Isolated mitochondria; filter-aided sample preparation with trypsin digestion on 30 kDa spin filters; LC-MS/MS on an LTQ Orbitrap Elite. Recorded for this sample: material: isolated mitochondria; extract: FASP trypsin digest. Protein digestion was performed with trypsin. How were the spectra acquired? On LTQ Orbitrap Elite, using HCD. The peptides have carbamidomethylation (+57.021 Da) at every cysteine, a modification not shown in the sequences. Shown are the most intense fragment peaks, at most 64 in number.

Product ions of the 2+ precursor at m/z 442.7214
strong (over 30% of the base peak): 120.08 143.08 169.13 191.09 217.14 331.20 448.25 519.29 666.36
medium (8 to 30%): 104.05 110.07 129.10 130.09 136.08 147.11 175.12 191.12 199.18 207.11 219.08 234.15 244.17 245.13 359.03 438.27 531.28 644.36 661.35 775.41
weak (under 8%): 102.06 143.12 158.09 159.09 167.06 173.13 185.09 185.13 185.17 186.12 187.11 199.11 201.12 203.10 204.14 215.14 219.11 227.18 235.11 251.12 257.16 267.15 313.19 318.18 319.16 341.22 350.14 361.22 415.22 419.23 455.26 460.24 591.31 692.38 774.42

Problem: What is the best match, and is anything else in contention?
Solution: {"SMFASSVR": "99%"}

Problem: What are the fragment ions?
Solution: 120.08 imm F | 666.36 y6 | 191.09 a2 | 519.29 y5 | 448.25 y4 | 219.08 b2 | 175.12 y1 | 104.05 imm M | 361.22 y3 | 158.09 y1-NH3 | 257.16 y2-NH3

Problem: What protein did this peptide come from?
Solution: Small ribosomal subunit protein uS4m (CAALFM_CR04140WA, Q5A6Q6), residues 113 to 120.

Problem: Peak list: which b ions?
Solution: b2.